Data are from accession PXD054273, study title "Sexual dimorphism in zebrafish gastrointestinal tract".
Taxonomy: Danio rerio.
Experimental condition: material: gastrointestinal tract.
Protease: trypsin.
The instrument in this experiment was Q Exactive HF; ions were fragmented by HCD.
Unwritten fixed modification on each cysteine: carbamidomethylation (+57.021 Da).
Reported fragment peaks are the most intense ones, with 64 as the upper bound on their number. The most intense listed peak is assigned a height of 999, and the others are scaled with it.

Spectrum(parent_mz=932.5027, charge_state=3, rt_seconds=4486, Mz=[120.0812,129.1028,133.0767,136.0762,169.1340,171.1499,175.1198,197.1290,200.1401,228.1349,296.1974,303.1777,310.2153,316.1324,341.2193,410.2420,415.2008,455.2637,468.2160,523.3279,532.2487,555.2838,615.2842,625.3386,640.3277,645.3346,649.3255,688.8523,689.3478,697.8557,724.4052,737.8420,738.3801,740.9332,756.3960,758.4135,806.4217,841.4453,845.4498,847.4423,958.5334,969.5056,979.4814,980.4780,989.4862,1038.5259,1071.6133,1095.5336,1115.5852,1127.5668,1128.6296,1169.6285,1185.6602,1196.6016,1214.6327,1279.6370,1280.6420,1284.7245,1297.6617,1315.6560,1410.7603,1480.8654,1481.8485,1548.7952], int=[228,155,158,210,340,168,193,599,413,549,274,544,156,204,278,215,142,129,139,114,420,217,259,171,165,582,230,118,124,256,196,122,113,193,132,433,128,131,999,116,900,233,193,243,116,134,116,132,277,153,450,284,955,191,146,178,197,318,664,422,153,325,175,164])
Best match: VPIPW(+31.99)VSGTSASTPVVGGILSLINDQR
Confidence in the match: good
Other candidates: none close
PTMs: dioxidation on W5 | Formula: C124H203N33O40 | Monoisotopic mass: 2794.4865 Da | Backbone bonds with an ion: 18 of 26 | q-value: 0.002 | From protein: Tripeptidyl-peptidase 1 (tpp1, F8W2M8) | Protein positions: 461-487 | Species: Danio rerio | Precursor neutral mass: 2794.486 Da
Fragment annotation:
* 169.1340 = a2
* 175.1198 = y1
* 197.1290 = b2
* 200.1401 = int(IN-CO)
* 228.1349 = int(IN)
* 296.1974 = int(PVV)
* 303.1777 = y2
* 310.2153 = b3
* 316.1324 = int(PW(+31.99))
* 341.2193 = int(LIN)
* 410.2420 = int(PVVGG)
* 415.2008 = int(PW(+31.99)V)
* 523.3279 = int(PVVGGI)
* 532.2487 = y4
* 625.3386 = b5
* 645.3346 = y5
* 724.4052 = b6
* 740.9332 = y14 2+
* 758.4135 = y6
* 845.4498 = y7
* 958.5334 = y8
* 969.5056 = b9
* 1038.5259 = b10-H2O
* 1071.6133 = y9
* 1127.5668 = b11
* 1128.6296 = y10
* 1185.6602 = y11
* 1196.6016 = b12-H2O
* 1284.7245 = y12
* 1297.6617 = b13-H2O
* 1315.6560 = b13
* 1480.8654 = y14